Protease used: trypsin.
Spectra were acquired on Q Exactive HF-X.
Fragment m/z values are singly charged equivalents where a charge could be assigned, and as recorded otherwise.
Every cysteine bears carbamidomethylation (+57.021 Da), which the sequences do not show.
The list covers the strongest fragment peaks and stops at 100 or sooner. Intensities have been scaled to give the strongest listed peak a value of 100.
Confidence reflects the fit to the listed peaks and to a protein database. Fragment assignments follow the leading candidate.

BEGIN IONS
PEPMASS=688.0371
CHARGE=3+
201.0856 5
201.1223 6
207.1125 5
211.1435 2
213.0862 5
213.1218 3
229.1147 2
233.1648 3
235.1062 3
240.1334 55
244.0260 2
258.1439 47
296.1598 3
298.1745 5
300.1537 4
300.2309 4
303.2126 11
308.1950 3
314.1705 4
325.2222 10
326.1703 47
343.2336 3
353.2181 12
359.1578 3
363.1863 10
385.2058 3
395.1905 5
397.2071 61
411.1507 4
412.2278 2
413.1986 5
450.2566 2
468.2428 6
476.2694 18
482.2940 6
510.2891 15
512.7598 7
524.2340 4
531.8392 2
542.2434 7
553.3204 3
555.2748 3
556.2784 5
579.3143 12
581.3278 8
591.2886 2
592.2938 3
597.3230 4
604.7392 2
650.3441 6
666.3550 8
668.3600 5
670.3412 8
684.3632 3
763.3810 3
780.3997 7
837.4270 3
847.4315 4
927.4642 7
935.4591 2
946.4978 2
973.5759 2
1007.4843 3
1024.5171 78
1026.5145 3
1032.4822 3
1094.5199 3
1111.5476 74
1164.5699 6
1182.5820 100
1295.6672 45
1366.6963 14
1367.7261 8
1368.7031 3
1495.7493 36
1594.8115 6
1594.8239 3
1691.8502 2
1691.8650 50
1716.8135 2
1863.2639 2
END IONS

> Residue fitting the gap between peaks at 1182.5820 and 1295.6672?
The peaks are 113.0852 apart, matching leucine or isoleucine (L/I) with residue mass 113.0841.

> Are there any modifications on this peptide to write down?
No, nothing to report.

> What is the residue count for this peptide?
19 residues in total.

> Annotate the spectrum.
- y(2), 303.2126
- y(5), 666.3550
- y(6), 780.3997
- y(7), 927.4642
- y(8), 1024.5171
- y(8)²⁺, 512.7598
- y(9), 1111.5476
- y(9)²⁺, 556.2784
- y(10), 1182.5820
- y(11), 1295.6672
- y(12), 1366.6963
- y(13), 1495.7493
- y(14), 1594.8239
- y(15), 1691.8650
- y(17)²⁺, 946.4978
- b(3), 258.1439
- y(8)-NH3, 1007.4843
- y(9)-NH3, 1094.5199
- y(10)-H2O, 1164.5699
- y(15)-H2O²⁺, 837.4270
- b(3)-H2O, 240.1334
- b(4)-H2O, 353.2181
- int. EA, 201.0856
- int. SL, 201.1223
- int. SF-CO, 207.1125
- int. LP, 211.1435
- int. SF, 235.1062
- int. EAI-H2O, 296.1598
- int. SLP, 298.1745
- int. VEA, 300.1537
- int. EAI, 314.1705
- int. PVE, 326.1703
- int. EAIA, 385.2058
- int. PVEA, 397.2071
- int. PVEAI, 510.2891
- int. PVEAIA, 581.3278

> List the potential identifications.
#1 AVSLPVEAIASPFNSFEKR (99%)

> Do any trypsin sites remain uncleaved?
1 (after K18).

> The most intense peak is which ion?
The peak at m/z 1182.5820 is the ion y(10), which here means the last 10 residues (ASPFNSFEKR), charge 1+.

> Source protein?
Proline--tRNA ligase (proS, B1XP53, Picosynechococcus sp.), residues 239 to 257.